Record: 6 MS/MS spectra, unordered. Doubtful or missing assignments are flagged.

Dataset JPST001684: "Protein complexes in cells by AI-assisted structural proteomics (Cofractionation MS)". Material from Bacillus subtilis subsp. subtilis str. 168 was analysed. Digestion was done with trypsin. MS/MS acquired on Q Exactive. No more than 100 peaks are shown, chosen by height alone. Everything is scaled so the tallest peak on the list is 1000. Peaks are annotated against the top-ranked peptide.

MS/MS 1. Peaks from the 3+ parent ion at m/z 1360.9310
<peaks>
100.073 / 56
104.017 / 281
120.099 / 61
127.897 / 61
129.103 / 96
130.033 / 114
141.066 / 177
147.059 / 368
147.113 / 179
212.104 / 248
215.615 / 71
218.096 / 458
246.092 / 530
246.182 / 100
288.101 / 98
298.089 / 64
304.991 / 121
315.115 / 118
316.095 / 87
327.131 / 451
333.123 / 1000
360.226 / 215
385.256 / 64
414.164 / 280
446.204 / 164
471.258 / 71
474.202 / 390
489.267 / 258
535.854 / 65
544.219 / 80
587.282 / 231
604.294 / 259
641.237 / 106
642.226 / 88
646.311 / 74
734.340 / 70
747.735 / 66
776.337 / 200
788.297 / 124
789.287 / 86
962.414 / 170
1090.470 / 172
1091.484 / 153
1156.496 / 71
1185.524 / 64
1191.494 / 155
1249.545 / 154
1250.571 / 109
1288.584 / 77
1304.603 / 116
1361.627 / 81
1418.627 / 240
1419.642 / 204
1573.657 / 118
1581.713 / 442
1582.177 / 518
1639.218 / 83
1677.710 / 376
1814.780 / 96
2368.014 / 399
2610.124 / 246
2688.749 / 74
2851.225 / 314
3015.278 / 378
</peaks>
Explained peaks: 147.113 -> y1 +K; 246.182 -> y2 +V; 360.226 -> y3 +N; 489.267 -> y4 +E; 604.294 -> y5 +D; 776.337 -> y7 +GD; 962.414 -> y9 +GE; 1090.470 -> y11 +GA; 1191.494 -> y12 +T; 1304.603 -> y13 +L; 1418.627 -> y14 +N; 1677.710 -> y17 +SGD; 1814.780 -> y18 +H; 2368.014 -> y25; 2610.124 -> y27 +LE; 3015.278 -> y30 +YNQ; 1581.713 -> y31(2+) +F; 246.092 -> b2 +C[+71.0371]A; 333.123 -> b3 +S; 544.219 -> b5 +PN; 129.103 -> y1-H2O; 471.258 -> y4-H2O; 1573.657 -> y16-NH3; 315.115 -> b3-H2O; 641.237 -> b6-H2O; 642.226 -> b6-NH3; 788.297 -> b7-H2O; 789.287 -> b7-NH3; 147.059 -> a1; 218.096 -> a2; 212.104 -> int(PN); 327.131 -> int(PND); 414.164 -> int(SPND); 474.202 -> int(PNDF); 587.282 -> int(PNDFI); 1419.642 -> y14 13C
Call: C[+71.0371]ASPNDFIFYNQLEGGN[-17.0265]GSVVHSGDNLTGAGEGDDENVK, probability 0.30 / C[+71.0371]ASPNDFIFYN[-17.0265]QLEGGNGSVVHSGDNLTGAGEGDDENVK, probability 0.05
The site of the modification is ambiguous.

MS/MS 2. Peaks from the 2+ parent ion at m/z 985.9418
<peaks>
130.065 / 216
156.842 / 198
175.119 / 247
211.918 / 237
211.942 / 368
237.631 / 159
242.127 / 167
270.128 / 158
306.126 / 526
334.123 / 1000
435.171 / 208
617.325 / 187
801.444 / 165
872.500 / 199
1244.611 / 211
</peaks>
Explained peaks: 175.119 -> y1 +R; 617.325 -> y5; 801.444 -> y7 +AI; 872.500 -> y8 +A; 1244.611 -> y11 +NEE; 334.123 -> b2 +M[+15.9949]W; 435.171 -> b3 +T; 306.126 -> a2
Call: M[+15.9949]WTYENEEAAIE[+14.0157]DALR, probability 0.20 / M[+15.9949]WTYENEEAAIED[+14.0157]ALR, probability 0.10 / MW[+15.9949]TYENEEAAIE[+14.0157]DALR, probability 0.05
The site of the modification is ambiguous.

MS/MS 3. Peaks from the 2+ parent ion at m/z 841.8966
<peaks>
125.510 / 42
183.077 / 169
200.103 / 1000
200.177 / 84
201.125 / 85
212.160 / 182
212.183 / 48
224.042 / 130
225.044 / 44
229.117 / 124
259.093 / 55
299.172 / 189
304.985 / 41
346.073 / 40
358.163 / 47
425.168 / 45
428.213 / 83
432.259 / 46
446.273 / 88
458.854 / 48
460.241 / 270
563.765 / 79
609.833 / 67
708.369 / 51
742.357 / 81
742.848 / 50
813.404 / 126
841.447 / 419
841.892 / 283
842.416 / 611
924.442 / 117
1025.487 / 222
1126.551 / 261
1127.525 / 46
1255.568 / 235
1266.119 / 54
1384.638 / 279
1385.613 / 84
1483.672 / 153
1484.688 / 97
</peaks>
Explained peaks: 446.273 -> y3 +RE[+14.0157]K; 708.369 -> y5 +FD; 924.442 -> y7 +SE; 1025.487 -> y8 +T; 1126.551 -> y9 +T; 563.765 -> y9(2+); 1255.568 -> y10 +E; 1384.638 -> y11 +E; 1483.672 -> y12 +V; 742.357 -> y12(2+); 200.103 -> b2 +AQ; 299.172 -> b3 +V; 428.213 -> b4 +E; 183.077 -> b2-NH3; 201.125 -> int(VE-CO); 229.117 -> int(VE); 259.093 -> int(EE); 358.163 -> int(VEE); 1484.688 -> y12 13C
Call: AQVEETTSEFDRE[+14.0157]K, probability 0.40 / AQVEETTSEFDR[+14.0157]EK, probability 0.30 / AQVEETTSEFD[+14.0157]REK, probability 0.15
The site of the modification is ambiguous.

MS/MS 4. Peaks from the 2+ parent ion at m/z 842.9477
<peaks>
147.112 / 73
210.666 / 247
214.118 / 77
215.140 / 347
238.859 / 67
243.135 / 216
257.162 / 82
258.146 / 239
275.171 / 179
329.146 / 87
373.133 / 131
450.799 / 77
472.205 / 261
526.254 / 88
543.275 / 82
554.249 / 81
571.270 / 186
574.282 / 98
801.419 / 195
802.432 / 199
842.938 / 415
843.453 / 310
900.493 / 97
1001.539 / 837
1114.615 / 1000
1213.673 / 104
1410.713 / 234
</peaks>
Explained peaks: 147.112 -> y1 +K; 275.171 -> y2 +Q; 574.282 -> y5 +PSD; 801.419 -> y7 +AR; 900.493 -> y8 +V; 1001.539 -> y9 +T; 1114.615 -> y10 +L; 1213.673 -> y11 +V; 243.135 -> b2 +VE[+14.0157]; 472.205 -> b4 +DN; 571.270 -> b5 +V; 1410.713 -> b13; 257.162 -> y2-H2O; 258.146 -> y2-NH3; 554.249 -> b5-NH3; 215.140 -> a2; 543.275 -> a5; 214.118 -> int(NV); 329.146 -> int(DNV); 373.133 -> int(E[+14.0157]DN)
Call: VE[+14.0157]DNVLTVARPSDQK, probability 0.85
Molecular formula: C71H121N21O26
Explained intensity: 77%

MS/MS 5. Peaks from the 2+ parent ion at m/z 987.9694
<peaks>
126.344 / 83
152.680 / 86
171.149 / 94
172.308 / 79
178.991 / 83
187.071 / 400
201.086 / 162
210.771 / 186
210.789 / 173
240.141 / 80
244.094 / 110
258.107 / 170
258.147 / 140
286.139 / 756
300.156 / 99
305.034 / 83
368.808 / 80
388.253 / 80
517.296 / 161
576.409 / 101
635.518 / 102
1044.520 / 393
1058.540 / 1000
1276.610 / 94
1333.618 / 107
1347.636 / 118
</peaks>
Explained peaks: none
Call: unidentified

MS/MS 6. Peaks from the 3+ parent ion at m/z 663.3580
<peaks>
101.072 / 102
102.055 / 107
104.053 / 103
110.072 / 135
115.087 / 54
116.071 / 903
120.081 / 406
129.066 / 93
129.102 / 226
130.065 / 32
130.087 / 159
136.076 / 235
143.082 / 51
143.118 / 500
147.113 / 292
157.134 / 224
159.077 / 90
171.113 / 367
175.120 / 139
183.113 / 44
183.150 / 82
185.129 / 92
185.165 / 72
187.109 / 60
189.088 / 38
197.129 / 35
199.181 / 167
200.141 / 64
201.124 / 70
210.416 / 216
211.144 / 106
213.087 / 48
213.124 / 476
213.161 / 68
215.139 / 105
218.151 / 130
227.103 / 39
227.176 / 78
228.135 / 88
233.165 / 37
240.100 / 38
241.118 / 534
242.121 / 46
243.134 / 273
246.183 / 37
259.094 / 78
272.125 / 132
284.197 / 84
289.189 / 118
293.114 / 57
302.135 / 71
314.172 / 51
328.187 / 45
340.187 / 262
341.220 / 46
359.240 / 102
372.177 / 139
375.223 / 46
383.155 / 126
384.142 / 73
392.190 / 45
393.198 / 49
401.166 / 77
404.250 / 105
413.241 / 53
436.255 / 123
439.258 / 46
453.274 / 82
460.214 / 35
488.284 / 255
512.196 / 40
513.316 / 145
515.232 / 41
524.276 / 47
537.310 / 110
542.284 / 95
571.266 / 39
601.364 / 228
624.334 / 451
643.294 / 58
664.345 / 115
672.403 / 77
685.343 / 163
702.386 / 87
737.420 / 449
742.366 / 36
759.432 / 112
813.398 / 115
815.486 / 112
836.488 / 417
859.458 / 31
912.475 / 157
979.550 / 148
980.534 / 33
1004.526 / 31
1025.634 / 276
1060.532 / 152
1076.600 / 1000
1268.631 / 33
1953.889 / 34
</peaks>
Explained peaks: 147.113 -> y1 +K; 218.151 -> y2 +A; 289.189 -> y3 +A; 436.255 -> y4 +F; 537.310 -> y5 +T; 624.334 -> y6 +S; 737.420 -> y7 +L; 836.488 -> y8 +V; 979.550 -> y9 +E[+14.0157]; 1076.600 -> y10 +P; 171.113 -> b2 +AV; 284.197 -> b3 +L; 413.241 -> b4 +E; 542.284 -> b5 +E; 685.343 -> b6 +E[+14.0157]; 813.398 -> b7 +Q; 912.475 -> b8 +V; 129.102 -> y1-H2O; 130.087 -> y1-NH3; 200.141 -> y2-H2O; 201.124 -> y2-NH3; 524.276 -> b5-H2O; 143.118 -> a2; 340.187 -> int(VPE[+14.0157]); 372.177 -> int(LEE); 383.155 -> int(EE[+14.0157]Q-H2O); 401.166 -> int(EE[+14.0157]Q); 439.258 -> int(VPE[+14.0157]V); 453.274 -> int(PE[+14.0157]VL); 515.232 -> int(LEEE[+14.0157]); 101.072 -> Imm-Q; 102.055 -> Imm-E; 120.081 -> Imm-F
Call: AVLEEE[+14.0157]QVPE[+14.0157]VLSTFAAK, probability 0.90
Molecular formula: C90H146N20O30
Explained intensity: 47%